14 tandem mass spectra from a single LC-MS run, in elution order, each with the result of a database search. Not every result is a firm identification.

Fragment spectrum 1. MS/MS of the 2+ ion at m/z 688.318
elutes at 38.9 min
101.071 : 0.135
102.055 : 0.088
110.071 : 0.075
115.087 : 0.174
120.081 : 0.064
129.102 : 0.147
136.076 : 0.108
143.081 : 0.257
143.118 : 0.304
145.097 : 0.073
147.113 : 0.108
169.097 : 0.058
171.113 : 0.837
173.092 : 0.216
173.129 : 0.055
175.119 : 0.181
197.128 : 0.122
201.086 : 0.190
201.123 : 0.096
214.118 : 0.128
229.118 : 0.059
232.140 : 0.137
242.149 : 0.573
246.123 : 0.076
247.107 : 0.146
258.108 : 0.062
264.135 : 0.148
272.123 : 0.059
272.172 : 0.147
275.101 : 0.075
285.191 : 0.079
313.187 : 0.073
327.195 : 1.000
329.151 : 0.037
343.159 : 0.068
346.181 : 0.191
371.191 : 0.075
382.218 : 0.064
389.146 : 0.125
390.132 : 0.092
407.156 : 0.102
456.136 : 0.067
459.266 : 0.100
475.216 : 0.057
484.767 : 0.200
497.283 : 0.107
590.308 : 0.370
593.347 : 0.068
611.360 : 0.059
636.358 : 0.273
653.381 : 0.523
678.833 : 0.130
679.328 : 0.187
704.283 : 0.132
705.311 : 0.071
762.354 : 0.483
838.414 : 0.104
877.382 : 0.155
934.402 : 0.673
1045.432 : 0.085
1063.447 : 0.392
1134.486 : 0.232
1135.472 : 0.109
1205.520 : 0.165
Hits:
1) VAAAEGDGDMINGR	secure
Bond coverage: 11 of 13; Order not shown by the fragments: V1-A2, G8-D9
Annotated peaks: 175.119 [y1], 232.140 [y2], 346.181 [y3], 459.266 [y4], 590.308 [y5], 762.354 [y7], 877.382 [y8], 934.402 [y9], 1063.447 [y10], 1134.486 [y11], 1205.520 [y12], 171.113 [b2], 242.149 [b3], 313.187 [b4], 1045.432 [y10-H2O], 143.118 [a2], 285.191 [a4], 115.087 [AA-CO internal], 143.081 [AA internal], 173.092 [AE-CO internal], 201.086 [AE internal], 214.118 [AAA internal], 258.108 [AEG internal], 272.123 [AAE internal], 343.159 [AAAE internal], 102.055 [immonium E]

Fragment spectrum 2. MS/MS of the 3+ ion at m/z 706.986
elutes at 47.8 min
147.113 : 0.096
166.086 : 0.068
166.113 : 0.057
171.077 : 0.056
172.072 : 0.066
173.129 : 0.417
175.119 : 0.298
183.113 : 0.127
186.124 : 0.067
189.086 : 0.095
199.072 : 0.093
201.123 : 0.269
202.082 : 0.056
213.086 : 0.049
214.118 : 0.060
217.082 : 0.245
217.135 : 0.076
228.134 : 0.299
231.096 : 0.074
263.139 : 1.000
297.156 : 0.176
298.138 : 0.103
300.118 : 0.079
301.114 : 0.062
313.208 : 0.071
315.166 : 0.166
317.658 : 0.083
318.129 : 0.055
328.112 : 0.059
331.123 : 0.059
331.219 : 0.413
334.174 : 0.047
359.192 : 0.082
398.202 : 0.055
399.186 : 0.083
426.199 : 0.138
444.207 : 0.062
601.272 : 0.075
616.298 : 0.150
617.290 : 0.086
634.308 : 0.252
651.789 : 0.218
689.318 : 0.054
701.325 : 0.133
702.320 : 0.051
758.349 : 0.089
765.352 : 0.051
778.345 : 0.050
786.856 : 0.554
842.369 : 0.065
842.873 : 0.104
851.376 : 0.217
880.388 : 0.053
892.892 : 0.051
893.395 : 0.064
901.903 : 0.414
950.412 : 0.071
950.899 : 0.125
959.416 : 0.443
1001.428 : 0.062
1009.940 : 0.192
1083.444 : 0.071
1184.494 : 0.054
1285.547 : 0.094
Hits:
1) VTDTEGNVTTSTYDMGDRR as its M+1 isotope	secure
Bond coverage: 12 of 18; Order not shown by the fragments: T10-D14, M15-D17
Annotated peaks: 175.119 [y1], 331.219 [y2], 166.113 [y2++], 634.308 [y5], 317.658 [y5++], 601.272 [y10++], 651.789 [y11++], 701.325 [y12++], 758.349 [y13++], 786.856 [y14++], 851.376 [y15++], 901.903 [y16++], 959.416 [y17++], 1009.940 [y18++], 201.123 [b2], 313.208 [y2-H2O], 616.298 [y5-H2O], 1083.444 [y9-NH3], 1184.494 [y10-NH3], 1285.547 [y11-NH3], 778.345 [y14-NH3++], 842.369 [y15-H2O++], 842.873 [y15-NH3++], 892.892 [y16-H2O++], 893.395 [y16-NH3++], 950.412 [y17-H2O++], 950.899 [y17-NH3++], 183.113 [b2-H2O], 298.138 [b3-H2O], 399.186 [b4-H2O], 173.129 [a2], 171.077 [TS-H2O internal], 172.072 [GN internal], 186.124 [NV-CO internal], 189.086 [TS internal], 199.072 [TD-H2O internal], 213.086 [TE-H2O internal], 214.118 [NV internal], 217.082 [TD internal], 231.096 [TE internal], 297.156 [NVT-H2O internal], 300.118 [TDT-H2O internal], 301.114 [EGN internal], 315.166 [NVT internal], 318.129 [TDT internal]

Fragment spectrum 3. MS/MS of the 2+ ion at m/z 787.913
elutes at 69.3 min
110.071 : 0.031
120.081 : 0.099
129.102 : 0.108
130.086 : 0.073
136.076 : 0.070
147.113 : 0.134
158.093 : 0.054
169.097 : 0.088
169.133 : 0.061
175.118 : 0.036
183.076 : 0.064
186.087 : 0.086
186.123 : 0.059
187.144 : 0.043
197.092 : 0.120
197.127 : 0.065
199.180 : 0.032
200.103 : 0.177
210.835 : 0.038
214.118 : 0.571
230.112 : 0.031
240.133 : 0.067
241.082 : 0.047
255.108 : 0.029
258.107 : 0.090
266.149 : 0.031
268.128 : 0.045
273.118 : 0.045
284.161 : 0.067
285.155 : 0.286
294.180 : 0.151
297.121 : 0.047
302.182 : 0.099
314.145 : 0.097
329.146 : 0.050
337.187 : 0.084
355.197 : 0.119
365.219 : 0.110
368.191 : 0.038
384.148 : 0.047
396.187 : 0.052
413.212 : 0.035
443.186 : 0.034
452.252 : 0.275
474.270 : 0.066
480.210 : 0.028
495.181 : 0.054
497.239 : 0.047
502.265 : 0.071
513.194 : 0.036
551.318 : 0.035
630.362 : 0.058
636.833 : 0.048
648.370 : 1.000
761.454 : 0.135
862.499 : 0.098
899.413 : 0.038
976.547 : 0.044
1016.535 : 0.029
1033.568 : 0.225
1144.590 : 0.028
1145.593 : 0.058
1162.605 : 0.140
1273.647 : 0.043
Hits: no reliable match

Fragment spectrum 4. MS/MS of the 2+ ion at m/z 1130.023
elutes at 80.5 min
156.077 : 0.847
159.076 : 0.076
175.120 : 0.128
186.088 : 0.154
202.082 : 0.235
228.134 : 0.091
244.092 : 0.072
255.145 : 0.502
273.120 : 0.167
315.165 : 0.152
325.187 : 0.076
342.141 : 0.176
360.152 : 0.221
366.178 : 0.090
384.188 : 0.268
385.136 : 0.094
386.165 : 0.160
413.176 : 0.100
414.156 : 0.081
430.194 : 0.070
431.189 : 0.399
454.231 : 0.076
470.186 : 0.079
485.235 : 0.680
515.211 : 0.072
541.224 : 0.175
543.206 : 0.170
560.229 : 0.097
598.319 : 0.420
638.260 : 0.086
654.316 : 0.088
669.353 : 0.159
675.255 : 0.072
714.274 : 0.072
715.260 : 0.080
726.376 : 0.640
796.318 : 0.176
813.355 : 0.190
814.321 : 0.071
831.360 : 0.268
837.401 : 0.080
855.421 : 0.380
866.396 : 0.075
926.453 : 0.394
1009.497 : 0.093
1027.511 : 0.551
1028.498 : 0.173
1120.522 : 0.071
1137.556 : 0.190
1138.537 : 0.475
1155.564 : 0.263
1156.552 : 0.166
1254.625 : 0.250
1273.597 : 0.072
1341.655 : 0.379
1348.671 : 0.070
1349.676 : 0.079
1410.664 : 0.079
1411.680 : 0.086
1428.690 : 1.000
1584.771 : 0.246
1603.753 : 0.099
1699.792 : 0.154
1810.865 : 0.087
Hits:
1) ASSNAEDGVSSVQTAEGALTEVH	secure
Bond coverage: 19 of 22; Order not shown by the fragments: A1-S2, S3-N4, G8-V9
Annotated peaks: 156.077 [y1], 255.145 [y2], 384.188 [y3], 485.235 [y4], 598.319 [y5], 669.353 [y6], 726.376 [y7], 855.421 [y8], 926.453 [y9], 1027.511 [y10], 1155.564 [y11], 1254.625 [y12], 1341.655 [y13], 1428.690 [y14], 1584.771 [y16], 1699.792 [y17], 159.076 [b2], 360.152 [b4], 431.189 [b5], 560.229 [b6], 675.255 [b7], 831.360 [b9], 366.178 [y3-H2O], 837.401 [y8-H2O], 1009.497 [y10-H2O], 1137.556 [y11-H2O], 1138.537 [y11-NH3], 1410.664 [y14-H2O], 1411.680 [y14-NH3], 1810.865 [y18-H2O], 342.141 [b4-H2O], 413.176 [b5-H2O], 414.156 [b5-NH3], 543.206 [b6-NH3], 714.274 [b8-H2O], 715.260 [b8-NH3], 814.321 [b9-NH3], 186.088 [NA internal], 202.082 [SN internal], 228.134 [VQ internal], 273.120 [SNA internal], 315.165 [SVQ internal], 430.194 [QTAE internal]

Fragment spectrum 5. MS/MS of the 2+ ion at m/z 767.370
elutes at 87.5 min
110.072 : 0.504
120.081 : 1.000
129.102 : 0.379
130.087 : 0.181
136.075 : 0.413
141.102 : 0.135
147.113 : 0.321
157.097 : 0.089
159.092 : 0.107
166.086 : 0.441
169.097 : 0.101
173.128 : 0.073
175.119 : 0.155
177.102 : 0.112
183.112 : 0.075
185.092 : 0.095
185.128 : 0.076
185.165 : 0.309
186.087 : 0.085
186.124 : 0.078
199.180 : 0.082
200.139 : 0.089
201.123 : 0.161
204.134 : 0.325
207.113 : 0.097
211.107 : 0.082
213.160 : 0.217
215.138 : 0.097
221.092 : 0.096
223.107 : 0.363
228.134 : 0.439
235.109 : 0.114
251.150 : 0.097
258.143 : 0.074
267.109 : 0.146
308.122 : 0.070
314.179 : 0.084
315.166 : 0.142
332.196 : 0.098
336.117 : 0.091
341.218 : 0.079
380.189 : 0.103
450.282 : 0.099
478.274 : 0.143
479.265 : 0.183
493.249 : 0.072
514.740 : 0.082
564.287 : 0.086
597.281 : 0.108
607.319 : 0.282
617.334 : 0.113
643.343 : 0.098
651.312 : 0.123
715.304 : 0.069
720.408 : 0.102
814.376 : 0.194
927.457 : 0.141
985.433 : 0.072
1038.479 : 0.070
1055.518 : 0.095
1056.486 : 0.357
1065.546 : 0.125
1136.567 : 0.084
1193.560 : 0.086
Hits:
1) FSEEAIGHNALAAGF	outside chance
Annotated peaks: 166.086 [y1], 223.107 [y2], 478.274 [y5], 235.109 [b2], 985.433 [b9], 1056.486 [b10], 1038.479 [b10-H2O], 207.113 [a2], 110.072 [immonium H], 120.081 [immonium F]

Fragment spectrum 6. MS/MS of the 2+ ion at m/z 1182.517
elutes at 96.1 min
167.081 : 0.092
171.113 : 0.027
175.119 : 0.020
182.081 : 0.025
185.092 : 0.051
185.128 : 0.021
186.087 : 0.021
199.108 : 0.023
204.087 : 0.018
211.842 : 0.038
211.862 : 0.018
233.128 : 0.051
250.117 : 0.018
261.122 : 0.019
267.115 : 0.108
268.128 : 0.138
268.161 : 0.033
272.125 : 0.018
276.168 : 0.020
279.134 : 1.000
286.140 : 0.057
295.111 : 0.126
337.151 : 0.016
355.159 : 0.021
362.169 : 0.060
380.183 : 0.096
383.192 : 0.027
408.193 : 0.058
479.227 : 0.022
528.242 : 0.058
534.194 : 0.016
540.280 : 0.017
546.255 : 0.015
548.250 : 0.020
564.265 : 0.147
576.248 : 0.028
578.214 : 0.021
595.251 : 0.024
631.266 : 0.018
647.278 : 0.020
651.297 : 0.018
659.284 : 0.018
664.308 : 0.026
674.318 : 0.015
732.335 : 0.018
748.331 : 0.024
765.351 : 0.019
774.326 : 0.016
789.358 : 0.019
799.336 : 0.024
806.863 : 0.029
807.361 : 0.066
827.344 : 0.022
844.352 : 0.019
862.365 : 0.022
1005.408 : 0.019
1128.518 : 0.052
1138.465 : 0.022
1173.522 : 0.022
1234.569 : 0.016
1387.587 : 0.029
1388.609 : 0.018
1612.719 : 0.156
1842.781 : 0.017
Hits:
1) MYIANATGC[Carbamidomethyl]SSIWGNSSPSTPY	probable
Bond coverage: 10 of 21; Order not shown by the fragments: M1-Y2, N5-A6, G8-S16, P18-S19
Annotated peaks: 182.081 [y1], 279.134 [y2], 380.183 [y3], 564.265 [y5], 651.297 [y6], 295.111 [b2], 408.193 [b3], 479.227 [b4], 664.308 [b6], 765.351 [b7], 261.122 [y2-H2O], 362.169 [y3-H2O], 546.255 [y5-H2O], 576.248 [b5-NH3], 647.278 [b6-NH3], 748.331 [b7-NH3], 1138.465 [b11-H2O], 267.115 [a2], 1173.522 [parent-H2O++], 167.081 [SP-H2O internal], 171.113 [TP-CO internal], 185.092 [SP internal], 185.128 [IA internal], 186.087 [AN internal], 199.108 [TP internal], 268.128 [PST-H2O internal], 272.125 [SSP internal], 286.140 [PST internal], 383.192 [PSTP internal]

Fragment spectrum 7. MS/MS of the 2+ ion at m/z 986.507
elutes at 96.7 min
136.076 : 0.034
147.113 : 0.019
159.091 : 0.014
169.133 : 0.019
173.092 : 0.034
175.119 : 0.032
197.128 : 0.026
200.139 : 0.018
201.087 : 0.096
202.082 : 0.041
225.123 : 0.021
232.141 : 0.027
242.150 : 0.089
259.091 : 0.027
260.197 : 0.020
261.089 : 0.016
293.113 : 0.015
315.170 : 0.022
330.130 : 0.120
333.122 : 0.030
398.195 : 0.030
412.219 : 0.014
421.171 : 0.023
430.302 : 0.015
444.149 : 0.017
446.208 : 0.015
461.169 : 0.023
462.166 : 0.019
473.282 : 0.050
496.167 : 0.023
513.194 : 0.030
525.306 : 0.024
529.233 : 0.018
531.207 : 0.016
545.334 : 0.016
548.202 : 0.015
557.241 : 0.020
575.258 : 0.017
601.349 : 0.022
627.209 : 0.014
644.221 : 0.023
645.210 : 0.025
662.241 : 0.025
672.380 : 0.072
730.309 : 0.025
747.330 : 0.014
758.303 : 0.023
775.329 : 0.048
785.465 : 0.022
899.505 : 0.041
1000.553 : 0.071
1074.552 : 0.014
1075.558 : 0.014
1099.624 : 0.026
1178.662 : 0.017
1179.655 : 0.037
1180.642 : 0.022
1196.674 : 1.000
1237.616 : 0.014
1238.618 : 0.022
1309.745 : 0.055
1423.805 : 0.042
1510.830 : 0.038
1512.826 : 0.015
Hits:
1) AEEMSNIPVTNIAQGLAGR as its M+1 isotope	secure
Bond coverage: 15 of 18; Order not shown by the fragments: A1-E2, G15-A17
Annotated peaks: 175.119 [y1], 232.141 [y2], 473.282 [y5], 601.349 [y6], 672.380 [y7], 785.465 [y8], 899.505 [y9], 1000.553 [y10], 1099.624 [y11], 1196.674 [y12], 1309.745 [y13], 1423.805 [y14], 1510.830 [y15], 201.087 [b2], 330.130 [b3], 461.169 [b4], 548.202 [b5], 662.241 [b6], 775.329 [b7], 1178.662 [y12-H2O], 1179.655 [y12-NH3], 645.210 [b6-NH3], 758.303 [b7-NH3], 173.092 [a2], 747.330 [a7], 169.133 [PV-CO internal], 197.128 [PV internal], 202.082 [SN internal], 242.150 [GLA internal], 259.091 [EE internal], 261.089 [EM internal], 333.122 [MSN internal], 412.219 [SNIP internal], 446.208 [MSNI internal], 462.166 [EMSN internal], 525.306 [PVTNI internal]

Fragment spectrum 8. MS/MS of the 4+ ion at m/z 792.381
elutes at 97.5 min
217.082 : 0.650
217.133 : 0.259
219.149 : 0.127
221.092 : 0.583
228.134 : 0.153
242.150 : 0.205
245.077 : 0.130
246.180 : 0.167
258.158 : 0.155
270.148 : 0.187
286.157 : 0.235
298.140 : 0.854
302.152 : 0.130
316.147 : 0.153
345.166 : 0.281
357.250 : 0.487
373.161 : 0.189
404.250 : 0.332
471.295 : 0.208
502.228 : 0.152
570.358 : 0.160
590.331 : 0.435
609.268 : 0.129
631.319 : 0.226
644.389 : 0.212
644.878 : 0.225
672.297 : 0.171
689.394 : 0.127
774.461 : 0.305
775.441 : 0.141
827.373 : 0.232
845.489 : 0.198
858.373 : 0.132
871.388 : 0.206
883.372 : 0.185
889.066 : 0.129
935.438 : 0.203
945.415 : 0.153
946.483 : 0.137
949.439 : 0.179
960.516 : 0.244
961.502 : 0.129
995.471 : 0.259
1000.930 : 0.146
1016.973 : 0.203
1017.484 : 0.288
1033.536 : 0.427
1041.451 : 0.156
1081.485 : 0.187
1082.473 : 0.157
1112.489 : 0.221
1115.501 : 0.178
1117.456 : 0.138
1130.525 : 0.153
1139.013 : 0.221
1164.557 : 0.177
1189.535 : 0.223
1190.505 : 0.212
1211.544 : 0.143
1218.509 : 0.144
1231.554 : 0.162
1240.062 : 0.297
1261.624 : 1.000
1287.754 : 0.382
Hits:
1) GYVPFKDDSEKWNTHDDGLDAGFVNPLK as its M+2 isotope	probable
Bond coverage: 7 of 27; Order not shown by the fragments: G1-Y2, V3-L19, G22-F23, P26-K28
Annotated peaks: 357.250 [y3], 471.295 [y4], 570.358 [y5], 774.461 [y7], 845.489 [y8], 960.516 [y9], 221.092 [b2], 302.152 [b3-H2O]

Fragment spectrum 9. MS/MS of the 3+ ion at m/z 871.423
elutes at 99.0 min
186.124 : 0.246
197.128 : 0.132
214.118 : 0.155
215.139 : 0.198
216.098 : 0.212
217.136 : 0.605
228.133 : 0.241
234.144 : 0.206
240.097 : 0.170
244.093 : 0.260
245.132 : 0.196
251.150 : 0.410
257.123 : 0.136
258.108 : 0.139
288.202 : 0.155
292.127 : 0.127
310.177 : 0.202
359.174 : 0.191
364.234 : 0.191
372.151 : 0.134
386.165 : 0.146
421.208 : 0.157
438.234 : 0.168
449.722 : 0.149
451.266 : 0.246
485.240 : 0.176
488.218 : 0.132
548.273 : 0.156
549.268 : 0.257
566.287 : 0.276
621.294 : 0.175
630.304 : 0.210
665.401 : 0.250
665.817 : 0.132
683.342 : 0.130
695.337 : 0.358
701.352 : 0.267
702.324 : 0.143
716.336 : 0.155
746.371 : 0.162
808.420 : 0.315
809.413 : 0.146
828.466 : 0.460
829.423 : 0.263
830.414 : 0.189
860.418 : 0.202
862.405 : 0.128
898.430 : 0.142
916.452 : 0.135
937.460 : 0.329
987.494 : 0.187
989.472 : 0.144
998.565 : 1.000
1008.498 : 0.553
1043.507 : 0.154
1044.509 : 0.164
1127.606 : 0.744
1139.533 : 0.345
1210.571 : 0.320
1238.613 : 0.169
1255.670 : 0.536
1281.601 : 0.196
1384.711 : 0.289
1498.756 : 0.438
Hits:
1) IHISSYQSASGAGAAAMAELEQQYK as its M+1 isotope	secure
Bond coverage: 18 of 24; Order not shown by the fragments: I1-H2, S5-Y6, S10-G13, Y24-K25
Annotated peaks: 310.177 [y2], 438.234 [y3], 566.287 [y4], 695.337 [y5], 808.420 [y6], 937.460 [y7], 1008.498 [y8], 1139.533 [y9], 1210.571 [y10], 1281.601 [y11], 251.150 [b2], 364.234 [b3], 451.266 [b4], 701.352 [b6], 829.423 [b7], 916.452 [b8], 987.494 [b9], 630.304 [b13++], 665.817 [b14++], 421.208 [y3-NH3], 549.268 [y4-NH3], 683.342 [b6-H2O], 898.430 [b8-H2O], 449.722 [b8-H2O++], 485.240 [b9-H2O++], 621.294 [b13-H2O++], 214.118 [AAA internal], 216.098 [QS internal], 240.097 [EQ-H2O internal], 257.123 [QQ internal], 258.108 [EQ internal], 292.127 [YQ internal], 386.165 [EQQ internal]

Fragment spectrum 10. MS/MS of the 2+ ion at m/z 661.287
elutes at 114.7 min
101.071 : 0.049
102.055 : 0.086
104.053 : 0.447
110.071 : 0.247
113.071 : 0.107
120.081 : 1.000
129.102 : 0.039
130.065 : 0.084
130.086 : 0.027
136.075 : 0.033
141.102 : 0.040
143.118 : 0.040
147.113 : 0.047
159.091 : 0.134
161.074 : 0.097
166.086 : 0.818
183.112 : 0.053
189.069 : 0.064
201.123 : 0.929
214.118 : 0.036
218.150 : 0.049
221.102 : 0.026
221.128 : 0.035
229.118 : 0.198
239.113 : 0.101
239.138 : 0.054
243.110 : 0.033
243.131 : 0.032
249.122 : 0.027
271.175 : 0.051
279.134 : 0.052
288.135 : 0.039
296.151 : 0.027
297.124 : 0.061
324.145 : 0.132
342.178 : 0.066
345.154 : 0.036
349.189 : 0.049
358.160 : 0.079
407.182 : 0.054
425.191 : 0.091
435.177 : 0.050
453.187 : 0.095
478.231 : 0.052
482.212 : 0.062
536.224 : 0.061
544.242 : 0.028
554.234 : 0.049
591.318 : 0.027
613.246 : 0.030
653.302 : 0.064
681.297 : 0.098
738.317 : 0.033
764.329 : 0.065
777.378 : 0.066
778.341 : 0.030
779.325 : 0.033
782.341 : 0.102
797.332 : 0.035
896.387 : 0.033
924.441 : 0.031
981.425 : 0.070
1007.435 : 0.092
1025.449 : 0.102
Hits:
1) DLEWHTWGMF	secure
Bond coverage: 7 of 9; Order not shown by the fragments: D1-L2, W7-G8
Annotated peaks: 166.086 [y1], 297.124 [y2], 778.341 [y6], 229.118 [b2], 358.160 [b3], 544.242 [b4], 681.297 [b5], 782.341 [b6], 1025.449 [b8], 764.329 [b6-H2O], 1007.435 [b8-H2O], 201.123 [a2], 653.302 [a5], 161.074 [GM-CO internal], 189.069 [GM internal], 221.102 [HT-H2O internal], 239.113 [HT internal], 288.135 [TW internal], 296.151 [WH-CO internal], 324.145 [WH internal], 345.154 [TWG internal], 407.182 [WHT-H2O internal], 425.191 [WHT internal], 435.177 [EWH-H2O internal], 453.187 [EWH internal], 482.212 [HTWG internal], 554.234 [EWHT internal], 102.055 [immonium E], 104.053 [immonium M], 110.071 [immonium H], 120.081 [immonium F], 159.091 [immonium W]

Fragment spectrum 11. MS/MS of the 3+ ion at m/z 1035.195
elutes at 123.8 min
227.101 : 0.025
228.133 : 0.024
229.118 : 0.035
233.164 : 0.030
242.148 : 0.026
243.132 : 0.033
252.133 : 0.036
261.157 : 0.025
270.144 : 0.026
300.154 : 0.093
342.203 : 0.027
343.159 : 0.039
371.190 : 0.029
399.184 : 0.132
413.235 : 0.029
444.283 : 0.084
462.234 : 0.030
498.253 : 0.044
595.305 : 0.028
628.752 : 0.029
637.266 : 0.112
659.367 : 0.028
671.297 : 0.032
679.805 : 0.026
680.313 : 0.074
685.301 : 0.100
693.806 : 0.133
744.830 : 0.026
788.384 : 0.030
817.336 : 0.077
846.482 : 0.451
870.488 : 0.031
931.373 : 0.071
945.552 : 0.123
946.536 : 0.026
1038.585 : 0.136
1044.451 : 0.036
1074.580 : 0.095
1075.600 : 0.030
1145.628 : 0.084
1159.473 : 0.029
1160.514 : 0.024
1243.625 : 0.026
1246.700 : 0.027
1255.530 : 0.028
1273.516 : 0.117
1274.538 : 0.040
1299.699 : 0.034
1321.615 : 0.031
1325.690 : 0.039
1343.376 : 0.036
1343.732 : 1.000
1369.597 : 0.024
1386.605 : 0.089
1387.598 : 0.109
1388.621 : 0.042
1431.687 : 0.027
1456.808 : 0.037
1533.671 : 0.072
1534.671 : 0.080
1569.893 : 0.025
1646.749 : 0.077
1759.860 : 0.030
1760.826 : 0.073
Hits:
1) EGQMYHANLDNLFLIPTAEVPVTNIFR as its M+1 isotope	secure
Bond coverage: 14 of 26; Order not shown by the fragments: E1-A7, P21-R27
Annotated peaks: 846.482 [y7], 945.552 [y8], 1074.580 [y9], 1145.628 [y10], 1246.700 [y11], 1343.732 [y12], 1456.808 [y13], 1569.893 [y14], 817.336 [b7], 931.373 [b8], 1044.451 [b9], 1159.473 [b10], 1273.516 [b11], 637.266 [b11++], 1386.605 [b12], 693.806 [b12++], 1533.671 [b13], 1646.749 [b14], 1759.860 [b15], 1255.530 [b11-H2O], 628.752 [b11-NH3++], 1369.597 [b12-NH3], 685.301 [b12-NH3++], 228.133 [NL internal], 229.118 [LD internal], 233.164 [LF-CO internal], 252.133 [PTA-H2O internal], 261.157 [LF internal], 270.144 [PTA internal], 300.154 [AEV internal], 343.159 [NLD internal], 399.184 [PTAE internal], 498.253 [PTAEV internal], 595.305 [PTAEVP internal], 1387.598 [b12 iso1], 1534.671 [b13 iso1]

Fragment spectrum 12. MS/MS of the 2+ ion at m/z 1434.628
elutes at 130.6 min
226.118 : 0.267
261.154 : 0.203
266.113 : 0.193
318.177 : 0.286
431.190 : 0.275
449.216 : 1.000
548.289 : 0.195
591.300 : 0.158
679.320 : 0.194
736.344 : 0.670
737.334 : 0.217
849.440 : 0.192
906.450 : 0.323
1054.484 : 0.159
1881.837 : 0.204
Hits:
1) GQGPAFDNSLFEDFC[Carbamidomethyl]EFGLGMVMGNK as its M+1 isotope	probable
Bond coverage: 8 of 25; Order not shown by the fragments: G1-F17, N25-K26
Annotated peaks: 261.154 [y2], 318.177 [y3], 449.216 [y4], 548.289 [y5], 679.320 [y6], 736.344 [y7], 849.440 [y8], 906.450 [y9], 226.118 [GPA internal], 431.190 [PAFD internal]

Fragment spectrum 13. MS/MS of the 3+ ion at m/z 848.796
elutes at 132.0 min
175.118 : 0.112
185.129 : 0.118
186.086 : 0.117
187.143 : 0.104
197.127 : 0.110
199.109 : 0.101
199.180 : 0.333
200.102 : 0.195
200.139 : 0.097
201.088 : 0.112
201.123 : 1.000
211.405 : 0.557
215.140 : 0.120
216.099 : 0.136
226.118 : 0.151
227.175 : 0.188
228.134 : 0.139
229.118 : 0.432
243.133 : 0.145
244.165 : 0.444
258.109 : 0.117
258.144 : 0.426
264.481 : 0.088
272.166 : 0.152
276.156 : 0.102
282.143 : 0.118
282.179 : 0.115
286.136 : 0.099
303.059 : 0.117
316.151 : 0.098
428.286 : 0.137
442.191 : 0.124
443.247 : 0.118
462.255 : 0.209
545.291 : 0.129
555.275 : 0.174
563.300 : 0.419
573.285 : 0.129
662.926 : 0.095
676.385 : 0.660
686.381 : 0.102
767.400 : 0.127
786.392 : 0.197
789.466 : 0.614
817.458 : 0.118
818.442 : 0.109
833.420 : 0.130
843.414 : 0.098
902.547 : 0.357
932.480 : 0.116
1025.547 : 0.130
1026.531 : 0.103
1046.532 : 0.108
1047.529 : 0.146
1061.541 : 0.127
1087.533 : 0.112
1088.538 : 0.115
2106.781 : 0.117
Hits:
1) DLSSGLLAQELN[Deamidated]ADTLLILTSVEK	uncertain
2) DLSSGLLAQELNADTLLILTSVEK as its M+1 isotope	outside chance
3) DLSSGLLAQ[Deamidated]ELNADTLLILTSVEK	outside chance
Annotated peaks, taking the likeliest candidate: 276.156 [y2], 462.255 [y4], 563.300 [y5], 676.385 [y6], 789.466 [y7], 902.547 [y8], 229.118 [b2], 316.151 [b3], 573.285 [b6], 686.381 [b7], 258.144 [y2-H2O], 545.291 [y5-H2O], 442.191 [b5-H2O], 555.275 [b6-H2O], 201.123 [a2], 185.129 [LA internal], 187.143 [TL-CO internal], 197.127 [TL-H2O internal], 199.180 [LL-CO internal], 200.102 [AQ internal], 215.140 [TL internal], 227.175 [LL internal], 243.133 [EL internal], 258.109 [QE internal], 443.247 [DTLL internal]

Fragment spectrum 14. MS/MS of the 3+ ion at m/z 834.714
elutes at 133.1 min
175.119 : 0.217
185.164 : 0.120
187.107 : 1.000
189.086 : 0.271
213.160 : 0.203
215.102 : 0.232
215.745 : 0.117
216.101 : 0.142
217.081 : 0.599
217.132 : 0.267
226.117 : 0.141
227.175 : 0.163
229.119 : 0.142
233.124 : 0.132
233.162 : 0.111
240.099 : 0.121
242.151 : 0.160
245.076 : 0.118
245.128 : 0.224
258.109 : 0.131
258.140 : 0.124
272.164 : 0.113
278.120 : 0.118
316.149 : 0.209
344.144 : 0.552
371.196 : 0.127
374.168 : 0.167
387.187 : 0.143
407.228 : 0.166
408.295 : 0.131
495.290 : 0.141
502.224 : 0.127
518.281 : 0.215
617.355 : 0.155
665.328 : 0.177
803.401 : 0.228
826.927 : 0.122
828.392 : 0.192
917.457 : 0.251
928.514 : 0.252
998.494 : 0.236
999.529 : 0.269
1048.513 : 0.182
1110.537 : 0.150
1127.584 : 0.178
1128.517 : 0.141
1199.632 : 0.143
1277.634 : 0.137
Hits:
1) SEVMTC[Carbamidomethyl]MPFEQLMNWVLEEK as its M+1 isotope	probable
Bond coverage: 5 of 19; Order not shown by the fragments: S1-E2, M4-L12, M13-W15, L17-K20
Annotated peaks: 518.281 [y4], 617.355 [y5], 1048.513 [y8], 217.081 [b2], 316.149 [b3], 258.140 [y2-H2O], 387.187 [y3-H2O], 189.086 [a2], 374.168 [PFE internal]

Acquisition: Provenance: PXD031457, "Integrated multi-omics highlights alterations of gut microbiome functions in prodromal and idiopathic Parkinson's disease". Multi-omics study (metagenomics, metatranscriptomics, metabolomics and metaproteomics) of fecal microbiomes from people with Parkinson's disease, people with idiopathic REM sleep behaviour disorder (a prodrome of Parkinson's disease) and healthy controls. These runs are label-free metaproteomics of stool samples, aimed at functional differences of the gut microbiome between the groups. Proteins were cut into peptides with trypsin. Mass spectrometer: Q Exactive HF.